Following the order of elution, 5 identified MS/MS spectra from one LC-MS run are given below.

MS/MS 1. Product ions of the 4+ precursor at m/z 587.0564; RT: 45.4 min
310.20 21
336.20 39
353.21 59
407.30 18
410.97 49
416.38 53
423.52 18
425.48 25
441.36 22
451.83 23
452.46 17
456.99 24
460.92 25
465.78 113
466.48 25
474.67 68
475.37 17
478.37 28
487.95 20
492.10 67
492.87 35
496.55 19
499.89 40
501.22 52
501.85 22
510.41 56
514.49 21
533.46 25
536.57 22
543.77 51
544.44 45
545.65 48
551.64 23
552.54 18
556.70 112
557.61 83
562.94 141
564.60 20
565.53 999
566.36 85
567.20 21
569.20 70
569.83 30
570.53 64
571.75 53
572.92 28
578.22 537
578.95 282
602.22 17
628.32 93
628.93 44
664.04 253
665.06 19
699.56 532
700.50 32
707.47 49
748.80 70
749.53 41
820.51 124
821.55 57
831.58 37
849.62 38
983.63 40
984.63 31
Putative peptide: AAARGGYTTVAAMPNTRPVPDTK
Estimated probability: 90%
Ion assignments: 562.94 y10^2+, 628.32 y11^2+ +M, 664.04 y12^2+ +A, 699.56 y13^2+ +A, 510.41 b11^2+, 353.21 b4-17, 465.78 b10-18^2+

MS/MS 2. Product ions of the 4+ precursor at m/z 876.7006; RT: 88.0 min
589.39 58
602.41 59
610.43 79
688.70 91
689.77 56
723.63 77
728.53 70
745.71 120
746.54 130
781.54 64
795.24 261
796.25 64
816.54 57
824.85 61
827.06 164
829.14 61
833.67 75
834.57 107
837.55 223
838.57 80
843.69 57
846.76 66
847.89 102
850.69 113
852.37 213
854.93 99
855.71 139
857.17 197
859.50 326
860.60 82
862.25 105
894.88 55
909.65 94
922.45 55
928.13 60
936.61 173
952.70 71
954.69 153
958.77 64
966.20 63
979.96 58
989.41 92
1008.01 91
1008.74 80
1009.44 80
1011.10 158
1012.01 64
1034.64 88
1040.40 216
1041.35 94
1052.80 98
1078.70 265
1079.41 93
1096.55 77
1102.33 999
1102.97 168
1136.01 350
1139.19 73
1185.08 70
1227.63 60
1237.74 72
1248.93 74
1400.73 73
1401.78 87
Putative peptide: VTADSGIHARPATVLVQTASKYDADVNLEYNGK
Estimated probability: 99%
Ion assignments: 610.43 y5, 723.63 y6 +L, 837.55 y7 +N, 936.61 y8 +V, 1237.74 y11 +DAD, 1400.73 y12 +Y, 958.77 y17^2+, 1008.01 y18^2+ +V, 1248.93 y23^2+, 1011.10 y28^3+, 1078.70 y30^3+ +DS, 1102.33 y31^3+ +A, 1136.01 y32^3+ +T, 781.54 b8, 852.37 b9 +A, 745.71 b15^2+, 909.65 b18^2+ +VQT, 1052.80 b21^2+ +ASK, 857.17 b25^3+, 834.57 b9-18, 795.24 b16^2+ or b23^3+, 838.57 y7 13C

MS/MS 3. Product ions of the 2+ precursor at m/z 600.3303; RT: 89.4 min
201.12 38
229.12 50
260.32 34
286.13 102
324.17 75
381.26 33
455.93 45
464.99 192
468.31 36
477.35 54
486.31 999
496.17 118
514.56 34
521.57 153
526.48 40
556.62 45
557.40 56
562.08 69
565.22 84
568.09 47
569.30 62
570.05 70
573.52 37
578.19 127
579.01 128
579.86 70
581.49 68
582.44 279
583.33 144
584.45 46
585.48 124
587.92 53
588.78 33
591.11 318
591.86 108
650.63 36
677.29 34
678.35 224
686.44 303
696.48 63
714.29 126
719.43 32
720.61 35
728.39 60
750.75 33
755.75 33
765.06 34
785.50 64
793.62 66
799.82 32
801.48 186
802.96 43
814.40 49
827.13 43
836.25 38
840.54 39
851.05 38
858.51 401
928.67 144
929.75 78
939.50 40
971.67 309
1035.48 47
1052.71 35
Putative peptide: EVLGDSLPELK
Estimated probability: 99%
Ion assignments: 260.32 y2 +LK, 486.31 y4 +PE, 686.44 y6 +SL, 801.48 y7 +D, 858.51 y8 +G, 971.67 y9 +L, 229.12 b2 +EV, 714.29 b7, 468.31 y4-18, 581.49 y5-18, 582.44 y5-17, 840.54 y8-18, 1052.71 y10-18, 324.17 b3-18, 381.26 b4-18, 496.17 b5-18, 696.48 b7-18, 1035.48 b10-18, 201.12 a2, 591.11 precursor-18^2+

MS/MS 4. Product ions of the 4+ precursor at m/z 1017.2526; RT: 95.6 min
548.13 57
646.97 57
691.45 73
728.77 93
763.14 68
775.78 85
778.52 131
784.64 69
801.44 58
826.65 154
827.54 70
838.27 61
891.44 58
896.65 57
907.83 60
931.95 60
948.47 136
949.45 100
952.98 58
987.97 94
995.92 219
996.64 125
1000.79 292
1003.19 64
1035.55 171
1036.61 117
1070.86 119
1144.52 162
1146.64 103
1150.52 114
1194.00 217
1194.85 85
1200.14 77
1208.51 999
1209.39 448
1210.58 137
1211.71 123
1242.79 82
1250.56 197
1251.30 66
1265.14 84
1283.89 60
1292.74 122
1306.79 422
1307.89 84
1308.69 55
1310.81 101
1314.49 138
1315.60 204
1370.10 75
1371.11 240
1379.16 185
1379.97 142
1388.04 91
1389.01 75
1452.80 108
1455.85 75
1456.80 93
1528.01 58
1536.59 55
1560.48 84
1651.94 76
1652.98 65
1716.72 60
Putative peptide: SLLRNPNTVSEVQELSESRFQPVYEQSGLSHDYEK
Estimated probability: 99%
Ion assignments: 691.45 y5, 778.52 y6 +S, 891.44 y7 +L, 948.47 y8 +G, 1035.55 y9 +S, 1292.74 y11 +EQ, 1455.85 y12 +Y, 728.77 y12^2+, 1651.94 y14 +PV, 826.65 y14^2+, 1150.52 y19^2+, 1250.56 y21^2+ +LS, 1536.59 y26^2+, 896.65 b8, 1310.81 b12, 784.64 b14^2+ +QE, 1070.86 b19^2+, 1144.52 b20^2+ +F, 1208.51 b21^2+ +Q, 1388.04 b24^2+ +PVY, 1146.64 y10-17, 995.92 y25^3+ or b9, 1194.00 y20^2+ or y31-18^3+, 949.45 y8 13C, 1036.61 y9 13C, 1652.98 y14 13C

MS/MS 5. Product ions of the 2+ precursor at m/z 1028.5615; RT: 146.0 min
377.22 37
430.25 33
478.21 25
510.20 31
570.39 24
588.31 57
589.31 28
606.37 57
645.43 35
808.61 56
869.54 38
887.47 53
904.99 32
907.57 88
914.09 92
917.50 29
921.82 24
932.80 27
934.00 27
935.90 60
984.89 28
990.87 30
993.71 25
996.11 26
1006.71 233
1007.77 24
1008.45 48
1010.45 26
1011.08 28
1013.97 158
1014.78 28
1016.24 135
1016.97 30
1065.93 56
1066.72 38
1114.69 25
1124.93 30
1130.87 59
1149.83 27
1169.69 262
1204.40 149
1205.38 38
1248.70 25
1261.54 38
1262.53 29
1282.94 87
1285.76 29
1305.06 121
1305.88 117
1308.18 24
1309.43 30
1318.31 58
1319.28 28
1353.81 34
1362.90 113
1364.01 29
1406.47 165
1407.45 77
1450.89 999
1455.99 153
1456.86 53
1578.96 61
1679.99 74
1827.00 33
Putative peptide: TQFTQPALYVVNALSYLK
Estimated probability: 99%
Ion assignments: 808.61 y7, 907.57 y8 +V, 1006.71 y9 +V, 1169.69 y10 +Y, 1282.94 y11 +L, 1353.81 y12 +A, 1450.89 y13 +P, 1578.96 y14 +Q, 1679.99 y15 +T, 1827.00 y16 +F, 914.09 y16^2+, 377.22 b3 +TQF, 478.21 b4 +T, 606.37 b5 +Q, 887.47 b8 +PAL, 1248.70 b11 +YVV, 1362.90 b12 +N, 588.31 b5-18, 869.54 b8-18, 1007.77 y9 13C, 1364.01 b12 13C

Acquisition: The sample analysed here came from Bacillus subtilis subsp. subtilis str. 168. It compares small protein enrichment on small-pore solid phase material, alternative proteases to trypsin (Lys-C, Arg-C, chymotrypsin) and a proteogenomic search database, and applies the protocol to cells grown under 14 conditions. Sample details: strain: 168 trp+; material: cells; extract: Lys-C digest; method: LTQ Orbitrap Elite, CID. Protease for the digest: trypsin. Peptides were fragmented with CID. Fragments were measured at unit resolution, so match them within 0.5 m/z.